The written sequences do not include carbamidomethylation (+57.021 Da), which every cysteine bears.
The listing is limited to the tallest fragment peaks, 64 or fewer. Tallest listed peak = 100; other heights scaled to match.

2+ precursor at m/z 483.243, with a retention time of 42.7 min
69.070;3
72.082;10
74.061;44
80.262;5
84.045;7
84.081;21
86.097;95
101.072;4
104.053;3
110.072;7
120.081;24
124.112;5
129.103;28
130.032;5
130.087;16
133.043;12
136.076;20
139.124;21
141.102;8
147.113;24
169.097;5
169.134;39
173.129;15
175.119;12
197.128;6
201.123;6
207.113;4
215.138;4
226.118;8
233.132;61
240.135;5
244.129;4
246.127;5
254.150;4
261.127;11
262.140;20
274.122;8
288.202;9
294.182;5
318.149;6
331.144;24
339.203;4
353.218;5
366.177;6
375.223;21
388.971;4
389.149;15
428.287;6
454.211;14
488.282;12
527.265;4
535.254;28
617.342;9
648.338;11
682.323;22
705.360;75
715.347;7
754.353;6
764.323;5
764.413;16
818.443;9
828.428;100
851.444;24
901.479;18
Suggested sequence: M(ox)LGLCLDK (99%)
PTMs: oxidation on M1 | Chemical formula: C40H72N10O13S2 | Theoretical neutral mass: 964.4722 Da | Bond coverage: 7 of 7 | Residues whose order the peaks leave open: none
Peak annotations:
- 86.097: Imm-L/I
- 705.360: y6
- 233.132: a2
- 129.103: y1-H2O
- 535.254: y4
- 331.144: internal-GLC
- 147.113: y1
- 84.081: Imm-K-NH3
- 375.223: y3
- 262.140: y2
- 130.087: y1-NH3
- 389.149: internal-CLD
- 133.043: Imm-C(cam)
- 261.127: b2
- 648.338: y5
- 818.443: y7
- 318.149: b3
- 197.128: b2-CH4SO
- 527.265: b5-CH4SO
- 254.150: b3-CH4SO
- 244.129: y2-H2O
- 104.053: Imm-M

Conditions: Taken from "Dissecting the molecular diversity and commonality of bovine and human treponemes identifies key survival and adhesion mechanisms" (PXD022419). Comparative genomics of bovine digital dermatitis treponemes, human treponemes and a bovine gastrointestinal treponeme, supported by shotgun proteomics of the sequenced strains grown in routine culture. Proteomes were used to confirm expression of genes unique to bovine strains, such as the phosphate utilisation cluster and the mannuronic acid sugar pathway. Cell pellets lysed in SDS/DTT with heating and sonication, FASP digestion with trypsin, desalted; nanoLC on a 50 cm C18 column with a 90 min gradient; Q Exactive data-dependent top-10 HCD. Experimental condition: organism: Treponema phagedenis; material: cell pellet. The sample was digested using trypsin. Source instrument: Q Exactive.